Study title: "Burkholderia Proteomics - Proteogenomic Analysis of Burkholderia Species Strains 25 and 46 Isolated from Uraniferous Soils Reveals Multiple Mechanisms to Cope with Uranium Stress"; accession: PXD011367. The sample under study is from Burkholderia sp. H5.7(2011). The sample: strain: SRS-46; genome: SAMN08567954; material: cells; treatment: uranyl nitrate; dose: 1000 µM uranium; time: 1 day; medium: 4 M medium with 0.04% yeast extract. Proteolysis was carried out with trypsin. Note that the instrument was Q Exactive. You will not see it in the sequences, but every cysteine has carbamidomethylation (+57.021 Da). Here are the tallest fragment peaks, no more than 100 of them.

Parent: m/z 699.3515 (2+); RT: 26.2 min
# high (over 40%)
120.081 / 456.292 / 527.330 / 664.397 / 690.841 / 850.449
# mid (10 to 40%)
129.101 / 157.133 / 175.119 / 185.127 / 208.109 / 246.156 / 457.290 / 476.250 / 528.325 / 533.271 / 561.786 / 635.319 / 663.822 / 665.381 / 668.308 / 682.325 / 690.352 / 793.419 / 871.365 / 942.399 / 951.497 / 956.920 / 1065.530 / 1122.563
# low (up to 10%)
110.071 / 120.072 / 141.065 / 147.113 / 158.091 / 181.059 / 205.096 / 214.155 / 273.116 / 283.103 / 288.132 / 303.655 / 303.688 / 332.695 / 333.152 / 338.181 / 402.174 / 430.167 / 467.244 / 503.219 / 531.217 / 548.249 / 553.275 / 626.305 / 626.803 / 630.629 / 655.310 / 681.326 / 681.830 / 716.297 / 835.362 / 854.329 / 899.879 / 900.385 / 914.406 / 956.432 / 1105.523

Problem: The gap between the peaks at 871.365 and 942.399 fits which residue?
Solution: Observed 71.034, residue mass 71.037, matched to alanine (A).

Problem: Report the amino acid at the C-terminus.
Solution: That is arginine (R).

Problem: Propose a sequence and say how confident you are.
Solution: AGFGNTGEHAPIAR (confident)

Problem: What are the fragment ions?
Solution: 110.071 (imm H), 120.081 (imm F), 157.133 (int. IA-CO), 158.091 (y1-NH3), 175.119 (y1), 185.127 (int. IA), 205.096 (int. GF), 246.156 (y2), 273.116 (int. GNT), 333.152 (b4), 430.167 (b5-NH3), 456.292 (y4), 467.244 (y9-H2O++), 476.250 (y9++), 527.330 (y5), 531.217 (b6-NH3), 533.271 (y10++), 548.249 (b6), 553.275 (y11-NH3++), 561.786 (y11++), 626.305 (y12-H2O++), 626.803 (y12-NH3++), 635.319 (y12++), 655.310 (y13-NH3++), 663.822 (y13++), 664.397 (y6), 690.352 (p-H2O++), 690.841 (p-NH3++), 716.297 (b8-H2O), 793.419 (y7), 850.449 (y8), 854.329 (b9-NH3), 871.365 (b9), 914.406 (a10), 942.399 (b10), 951.497 (y9), 1065.530 (y10), 1105.523 (y11-NH3), 1122.563 (y11)

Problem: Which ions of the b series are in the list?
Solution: b4, b6, b9 and b10.

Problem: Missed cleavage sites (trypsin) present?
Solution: The peptide contains none.

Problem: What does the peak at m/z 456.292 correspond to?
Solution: The ion at m/z 456.292 is y4, corresponding to the last 4 residues (PIAR), charge 1+.

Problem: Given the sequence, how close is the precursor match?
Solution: Calc. m/z 699.3497, error +2.6 ppm.